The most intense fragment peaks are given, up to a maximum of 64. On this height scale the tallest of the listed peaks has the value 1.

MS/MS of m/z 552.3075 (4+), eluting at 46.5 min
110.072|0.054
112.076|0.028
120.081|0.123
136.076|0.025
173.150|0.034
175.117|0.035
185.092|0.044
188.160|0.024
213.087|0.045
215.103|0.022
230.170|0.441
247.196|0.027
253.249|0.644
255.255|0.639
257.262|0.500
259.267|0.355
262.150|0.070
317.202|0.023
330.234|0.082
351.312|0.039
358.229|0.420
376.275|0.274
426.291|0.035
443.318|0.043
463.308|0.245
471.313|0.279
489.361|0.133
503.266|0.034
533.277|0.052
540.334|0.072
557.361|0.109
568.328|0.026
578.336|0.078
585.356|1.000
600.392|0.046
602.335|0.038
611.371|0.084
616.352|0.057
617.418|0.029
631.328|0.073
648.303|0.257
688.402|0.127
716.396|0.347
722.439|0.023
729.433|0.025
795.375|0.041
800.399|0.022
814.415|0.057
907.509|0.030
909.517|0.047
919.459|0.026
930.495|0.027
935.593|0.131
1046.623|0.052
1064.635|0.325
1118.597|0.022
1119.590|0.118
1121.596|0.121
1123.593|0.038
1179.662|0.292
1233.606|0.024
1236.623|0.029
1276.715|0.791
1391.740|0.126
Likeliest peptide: [+229.1629]-QLNMVDPDEK[+229.1629]DSK[+229.1629]
Chance of being right: 99%
Modifications: a TMT 6/10/11-plex tag on the N-terminus, a TMT 6/10/11-plex tag on K10 and a TMT 6/10/11-plex tag on K13
Chemical formula: C86[13C]12H163N20[15N]3O31S
Bond coverage: 12 of 12
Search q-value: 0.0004
Protein match: thioredoxin-dependent peroxiredoxin (KIW84_072235, A0A9D4ZWX1)
Residues: 119-131
Precursor neutral mass: 2205.201 Da
Residues the ladder does not order: none
Interpreted peaks:
110.072|0.054 <none>
112.076|0.028 <none>
120.081|0.123 <none>
136.076|0.025 <none>
173.150|0.034 <none>
175.117|0.035 <none>
185.092|0.044 <int(DP-CO)>
188.160|0.024 <none>
213.087|0.045 <int(DP)>
215.103|0.022 <int(VD)>
230.170|0.441 <tag ion>
247.196|0.027 <none>
253.249|0.644 <none>
255.255|0.639 <none>
257.262|0.500 <none>
259.267|0.355 <none>
262.150|0.070 <none>
317.202|0.023 <none>
330.234|0.082 <a(1)>
351.312|0.039 <none>
358.229|0.420 <b(1)>
376.275|0.274 <y(1)>
426.291|0.035 <none>
443.318|0.043 <a(2)>
463.308|0.245 <y(2)>
471.313|0.279 <b(2)>
489.361|0.133 <none>
503.266|0.034 <none>
533.277|0.052 <none>
540.334|0.072 <none>
557.361|0.109 <a(3)>
568.328|0.026 <b(3)-NH3>
578.336|0.078 <y(3)>
585.356|1.000 <b(3)>
600.392|0.046 <none>
602.335|0.038 <int(DEK[+229.1629])>
611.371|0.084 <none>
616.352|0.057 <none>
617.418|0.029 <none>
631.328|0.073 <none>
648.303|0.257 <none>
688.402|0.127 <a(4)>
716.396|0.347 <b(4)>
722.439|0.023 <none>
729.433|0.025 <none>
795.375|0.041 <none>
800.399|0.022 <none>
814.415|0.057 <int(PDEK[+229.1629]D)>
907.509|0.030 <none>
909.517|0.047 <none>
919.459|0.026 <none>
930.495|0.027 <b(6)>
935.593|0.131 <y(4)>
1046.623|0.052 <y(5)-H2O>
1064.635|0.325 <y(5)>
1118.597|0.022 <none>
1119.590|0.118 <none>
1121.596|0.121 <none>
1123.593|0.038 <none>
1179.662|0.292 <y(6)>
1233.606|0.024 <none>
1236.623|0.029 <none>
1276.715|0.791 <y(7)>
1391.740|0.126 <y(8)>

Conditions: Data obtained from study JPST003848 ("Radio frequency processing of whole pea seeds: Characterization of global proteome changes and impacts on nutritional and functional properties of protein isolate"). Sample species: Lathyrus oleraceus subsp. oleraceus. The sample: material: seed protein isolate. Peptides were produced with trypsin as the protease. MS instrument: Q Exactive.